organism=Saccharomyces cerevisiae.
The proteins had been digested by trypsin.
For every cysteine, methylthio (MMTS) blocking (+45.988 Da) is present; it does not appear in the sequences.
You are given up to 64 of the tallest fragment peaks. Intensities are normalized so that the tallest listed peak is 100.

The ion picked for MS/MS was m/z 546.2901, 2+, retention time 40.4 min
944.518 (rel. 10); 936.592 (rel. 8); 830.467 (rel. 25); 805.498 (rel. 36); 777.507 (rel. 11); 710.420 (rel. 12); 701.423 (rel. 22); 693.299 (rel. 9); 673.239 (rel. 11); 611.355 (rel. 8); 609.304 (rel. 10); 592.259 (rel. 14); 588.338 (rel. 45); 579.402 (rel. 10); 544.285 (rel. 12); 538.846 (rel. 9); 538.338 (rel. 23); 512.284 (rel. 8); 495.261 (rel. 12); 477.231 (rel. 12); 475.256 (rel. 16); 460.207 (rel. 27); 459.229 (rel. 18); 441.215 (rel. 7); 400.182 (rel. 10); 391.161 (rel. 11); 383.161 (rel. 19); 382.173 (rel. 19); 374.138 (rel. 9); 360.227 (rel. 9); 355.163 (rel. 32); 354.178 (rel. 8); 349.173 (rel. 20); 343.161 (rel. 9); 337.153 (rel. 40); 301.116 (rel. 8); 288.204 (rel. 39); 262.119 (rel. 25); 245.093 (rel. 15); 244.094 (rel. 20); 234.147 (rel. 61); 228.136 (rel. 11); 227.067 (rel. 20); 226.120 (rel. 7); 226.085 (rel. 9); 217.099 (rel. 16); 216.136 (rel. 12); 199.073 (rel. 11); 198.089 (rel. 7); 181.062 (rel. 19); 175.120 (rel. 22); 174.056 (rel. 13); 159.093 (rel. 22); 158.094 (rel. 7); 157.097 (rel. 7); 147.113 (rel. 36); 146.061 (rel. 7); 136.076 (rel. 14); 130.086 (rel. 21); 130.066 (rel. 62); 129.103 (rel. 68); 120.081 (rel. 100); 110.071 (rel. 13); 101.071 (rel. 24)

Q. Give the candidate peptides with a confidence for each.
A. FNEILDNVK 0.99

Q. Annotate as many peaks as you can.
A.
147.113 → y1
360.227 → y3
475.256 → y4
588.338 → y5
701.423 → y6
830.467 → y7
944.518 → y8
262.119 → b2
391.161 → b3
129.103 → y1-H2O
130.086 → y1-NH3
245.093 → b2-NH3
374.138 → b3-NH3
343.161 → LDN internal
120.081 → immonium F

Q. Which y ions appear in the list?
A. y1, y3, y4, y5, y6, y7 and y8.